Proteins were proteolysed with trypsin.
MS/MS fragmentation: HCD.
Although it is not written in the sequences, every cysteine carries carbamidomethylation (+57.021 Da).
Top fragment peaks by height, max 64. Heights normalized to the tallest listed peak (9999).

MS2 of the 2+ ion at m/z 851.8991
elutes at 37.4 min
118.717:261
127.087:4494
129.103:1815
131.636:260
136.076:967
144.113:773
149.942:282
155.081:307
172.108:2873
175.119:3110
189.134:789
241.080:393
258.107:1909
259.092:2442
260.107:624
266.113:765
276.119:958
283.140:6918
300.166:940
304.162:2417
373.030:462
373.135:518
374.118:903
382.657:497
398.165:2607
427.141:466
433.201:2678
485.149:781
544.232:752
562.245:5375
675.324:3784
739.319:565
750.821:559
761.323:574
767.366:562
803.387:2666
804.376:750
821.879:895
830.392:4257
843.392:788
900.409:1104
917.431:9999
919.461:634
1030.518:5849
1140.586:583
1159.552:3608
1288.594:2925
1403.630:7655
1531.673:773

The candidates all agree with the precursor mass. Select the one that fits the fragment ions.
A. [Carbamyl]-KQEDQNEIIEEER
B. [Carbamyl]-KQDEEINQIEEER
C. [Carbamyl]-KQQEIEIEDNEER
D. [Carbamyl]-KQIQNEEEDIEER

B; [Carbamyl]-KQDEEINQIEEER. b and y ions that find a matching peak: 11 for A, 16 for B, 7 for C and 7 for D.

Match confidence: 99%
Peak identities: 917.431 y7 | 1403.630 y11 | 283.140 b2-NH3 | 1030.518 y8 | 562.245 y4 | 675.324 y5 | 1159.552 y9 | 175.119 y1 | 1288.594 y10 | 172.108 b1 | 433.201 y3 | 803.387 y6 | 398.165 b3-NH3 | 259.092 internal EE | 304.162 y2 | 900.409 b7 | 300.166 b2 | 374.118 internal DEE | 843.392 p-NH3^2 | 144.113 a1 | 1531.673 y12 | 544.232 b4 | 373.135 internal QDE | 241.080 internal EE-H2O